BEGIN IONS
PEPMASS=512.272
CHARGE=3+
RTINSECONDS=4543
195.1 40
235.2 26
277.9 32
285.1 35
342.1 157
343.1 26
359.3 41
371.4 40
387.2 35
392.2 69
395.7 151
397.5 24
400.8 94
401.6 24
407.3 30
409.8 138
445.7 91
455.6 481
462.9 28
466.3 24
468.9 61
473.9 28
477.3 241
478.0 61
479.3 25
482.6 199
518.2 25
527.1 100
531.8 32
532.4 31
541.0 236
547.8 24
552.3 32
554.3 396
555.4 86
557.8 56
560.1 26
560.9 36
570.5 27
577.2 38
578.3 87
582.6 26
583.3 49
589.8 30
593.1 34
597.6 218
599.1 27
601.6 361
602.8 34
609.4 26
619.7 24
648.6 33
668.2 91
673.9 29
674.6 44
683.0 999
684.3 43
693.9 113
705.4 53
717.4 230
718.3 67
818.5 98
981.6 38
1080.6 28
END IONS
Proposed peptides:
  GLYSRQLYVLGHE 0.99
Modified residues: none; Chemical formula: C70H107N19O20; Explained intensity: 66%; Bonds covered: 10 of 12; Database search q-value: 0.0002; Protein's organism: Schizosaccharomyces pombe
Peak identities: 285.1 -> y2, 342.1 -> y3, 359.3 -> y6(2+), 400.8 -> b7-H2O(2+), 409.8 -> b7(2+), 455.6 -> y11(3+), 482.6 -> b8-H2O(2+) or b8-NH3(2+), 541.0 -> b9(2+), 554.3 -> y5, 555.4 -> y5 M+1, 557.8 -> y9(2+), 577.2 -> b5, 597.6 -> b10(2+), 601.6 -> y10(2+), 683.0 -> y11(2+), 705.4 -> b6, 717.4 -> y6, 718.3 -> y6 M+1, 818.5 -> b7, 981.6 -> b8, 1080.6 -> b9

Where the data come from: This sample is of Schizosaccharomyces pombe OY26 origin. Experimental condition: strain: oy26; material: whole cell lysate; extract: in-gel digest with GluC. The proteins underwent Glu-C digestion. These are CID spectra acquired on LTQ Orbitrap Elite. Fragment tolerance: 0.5 m/z.